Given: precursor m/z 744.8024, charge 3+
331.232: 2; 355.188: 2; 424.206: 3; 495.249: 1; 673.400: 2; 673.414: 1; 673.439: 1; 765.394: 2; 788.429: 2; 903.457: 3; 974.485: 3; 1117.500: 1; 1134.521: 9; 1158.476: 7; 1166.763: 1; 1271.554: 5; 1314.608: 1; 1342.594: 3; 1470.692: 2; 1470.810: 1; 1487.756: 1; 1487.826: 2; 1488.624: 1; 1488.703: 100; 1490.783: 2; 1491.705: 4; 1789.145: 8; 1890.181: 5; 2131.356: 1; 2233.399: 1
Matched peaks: y17+ = 1789.145, y18+ = 1890.181, y6+ = 673.439, y11+ = 1166.763, y21+ = 2131.356
Candidates, best first:
1) TGAITPVANLKPVLLAGTIVKR (60%)
2) something unlisted (40%)

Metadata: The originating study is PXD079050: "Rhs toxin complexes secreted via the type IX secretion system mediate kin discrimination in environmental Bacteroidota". This sample is of Chryseobacterium nematophagum origin. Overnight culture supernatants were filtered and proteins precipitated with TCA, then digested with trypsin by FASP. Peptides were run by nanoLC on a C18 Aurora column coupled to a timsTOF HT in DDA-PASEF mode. Conditions of this sample: material: culture supernatant (secreted proteins); time: overnight culture; extract: TCA precipitation. The enzyme used for digestion was trypsin. Measurements were performed with timsTOF HT as the instrument.